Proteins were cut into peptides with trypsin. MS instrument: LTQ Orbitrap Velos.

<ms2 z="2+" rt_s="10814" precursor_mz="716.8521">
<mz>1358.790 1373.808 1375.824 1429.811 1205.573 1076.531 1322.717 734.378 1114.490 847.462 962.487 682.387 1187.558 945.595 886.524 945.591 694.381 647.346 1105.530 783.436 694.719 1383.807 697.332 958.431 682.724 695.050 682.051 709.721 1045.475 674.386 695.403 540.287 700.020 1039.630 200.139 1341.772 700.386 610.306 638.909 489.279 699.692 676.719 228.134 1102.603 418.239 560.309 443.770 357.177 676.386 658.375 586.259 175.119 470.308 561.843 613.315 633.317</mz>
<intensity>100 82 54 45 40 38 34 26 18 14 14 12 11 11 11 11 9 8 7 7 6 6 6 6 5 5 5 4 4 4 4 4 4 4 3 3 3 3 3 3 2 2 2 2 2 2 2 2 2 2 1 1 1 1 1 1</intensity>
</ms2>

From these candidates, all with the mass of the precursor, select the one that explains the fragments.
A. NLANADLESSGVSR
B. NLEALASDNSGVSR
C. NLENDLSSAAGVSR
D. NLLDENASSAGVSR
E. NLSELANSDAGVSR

C: NLENDLSSAAGVSR. Tally of matched b and y ions: 4 for A, 6 for B, 12 for C, 6 for D and 5 for E.

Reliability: very high
Assignments: 175.119 is y1 +R | 418.239 is y4 +GVS | 489.279 is y5 +A | 560.309 is y6 +A | 647.346 is y7 +S | 734.378 is y8 +S | 847.462 is y9 +L | 962.487 is y10 +D | 1076.531 is y11 +N | 1205.573 is y12 +E | 228.134 is b2 +NL | 357.177 is b3 +E | 1187.558 is y12-18 | 200.139 is a2